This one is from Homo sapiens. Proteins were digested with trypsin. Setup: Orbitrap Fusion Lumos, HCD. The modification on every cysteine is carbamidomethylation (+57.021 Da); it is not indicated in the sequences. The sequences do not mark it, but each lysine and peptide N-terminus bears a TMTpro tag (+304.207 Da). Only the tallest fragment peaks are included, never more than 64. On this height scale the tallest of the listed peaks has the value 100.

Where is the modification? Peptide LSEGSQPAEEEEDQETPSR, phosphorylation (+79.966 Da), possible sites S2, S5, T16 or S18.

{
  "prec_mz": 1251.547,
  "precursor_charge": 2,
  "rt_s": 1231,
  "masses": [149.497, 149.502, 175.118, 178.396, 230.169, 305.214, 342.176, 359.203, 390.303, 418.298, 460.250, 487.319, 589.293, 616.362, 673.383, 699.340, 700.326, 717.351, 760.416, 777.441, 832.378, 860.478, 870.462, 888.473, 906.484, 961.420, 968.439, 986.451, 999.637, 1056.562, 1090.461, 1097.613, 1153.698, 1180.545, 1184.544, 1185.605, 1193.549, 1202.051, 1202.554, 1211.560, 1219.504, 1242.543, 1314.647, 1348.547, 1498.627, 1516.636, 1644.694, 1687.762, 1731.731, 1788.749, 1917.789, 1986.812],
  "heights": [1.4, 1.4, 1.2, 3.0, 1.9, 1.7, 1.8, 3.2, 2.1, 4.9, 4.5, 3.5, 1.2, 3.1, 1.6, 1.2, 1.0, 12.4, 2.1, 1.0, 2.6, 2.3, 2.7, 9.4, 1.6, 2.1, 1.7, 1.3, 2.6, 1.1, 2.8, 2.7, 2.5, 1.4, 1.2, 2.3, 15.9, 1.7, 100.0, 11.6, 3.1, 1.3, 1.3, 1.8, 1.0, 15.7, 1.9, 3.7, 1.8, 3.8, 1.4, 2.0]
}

The site is S2, that is, LS[+79.9663]EGSQPAEEEEDQETPSR. S2 fits y15 at 1731.731, y16 at 1788.749 and y17 at 1917.789; the alternative, S5, fails to. S2 accounts for y4 at 460.250, y6 at 717.351 and y13 at 1516.636, which T16 cannot do. The assignment to S2 agrees with y4 at 460.250, y6 at 717.351 and y13 at 1516.636, while the assignment to S18 does not.

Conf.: 99%
Annotated peaks:
y1: 175.118
intact tag: 305.214
y3-17: 342.176
y3: 359.203
a1: 390.303
b1: 418.298
y4: 460.250
b2-98: 487.319
y5: 589.293
b3-98: 616.362
b4-98: 673.383
y6-18: 699.340
y6-17: 700.326
y6: 717.351
b5-98: 760.416
y7: 832.378
b6-98: 888.473
y8: 961.420
b6-18: 968.439
b6: 986.451
b8-98: 1056.562
y9: 1090.461
b9-98: 1185.605
precursor-98^2: 1202.554
y10: 1219.504
precursor-18^2: 1242.543
b10-98: 1314.647
y11: 1348.547
y13-18: 1498.627
y13: 1516.636
y14: 1644.694
b13-98: 1687.762
y15: 1731.731
y16: 1788.749
y17: 1917.789
y18-98: 1986.812